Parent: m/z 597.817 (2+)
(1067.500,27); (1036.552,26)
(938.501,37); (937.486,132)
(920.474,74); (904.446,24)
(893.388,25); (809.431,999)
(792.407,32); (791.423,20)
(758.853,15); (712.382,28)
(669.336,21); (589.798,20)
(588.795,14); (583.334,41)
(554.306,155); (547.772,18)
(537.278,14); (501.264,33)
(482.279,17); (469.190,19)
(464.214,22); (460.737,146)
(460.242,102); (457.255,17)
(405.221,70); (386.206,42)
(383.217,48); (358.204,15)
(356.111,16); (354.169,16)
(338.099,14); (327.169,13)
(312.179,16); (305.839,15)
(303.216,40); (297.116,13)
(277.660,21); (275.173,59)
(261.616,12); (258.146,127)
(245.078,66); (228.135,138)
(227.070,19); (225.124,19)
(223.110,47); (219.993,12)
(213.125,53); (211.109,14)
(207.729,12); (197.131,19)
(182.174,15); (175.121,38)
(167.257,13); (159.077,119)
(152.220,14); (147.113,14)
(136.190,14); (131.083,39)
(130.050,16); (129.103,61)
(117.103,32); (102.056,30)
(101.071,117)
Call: SAVQPETVAHR
Posterior probability: 99%
Runners-up: none
Modified residues: none; Bonds covered: 10 of 10; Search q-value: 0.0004; Measured neutral mass: 1193.619 Da; Stretches of unproven order: none
Ion assignments: [(101.071, "Imm-Q"), (102.056, "Imm-E"), (131.083, "a2"), (159.077, "b2"), (175.121, "y1"), (228.135, "VQ internal"), (258.146, "b3"), (312.179, "y2"), (383.217, "y3"), (386.206, "b4"), (405.221, "y7(2+)"), (460.242, "y8-H2O(2+)"), (460.737, "y8-NH3(2+)"), (482.279, "y4"), (554.306, "y10(2+)"), (583.334, "y5"), (712.382, "y6"), (791.423, "y7-H2O"), (792.407, "y7-NH3"), (809.431, "y7"), (920.474, "y8-NH3"), (937.486, "y8"), (1036.552, "y9")]

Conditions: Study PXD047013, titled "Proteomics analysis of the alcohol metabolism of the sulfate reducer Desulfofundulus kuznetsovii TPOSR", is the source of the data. Source species: Desulfofundulus sp. TPOSR. Experimental condition: strain: TPOSR (DSM 110707); genome: GCF_011393055.1; material: cells; treatment: methanol (20 mM) as electron donor; time: mid-exponential phase. Digestion was done with trypsin. Measured on Orbitrap Exploris 480 (HCD).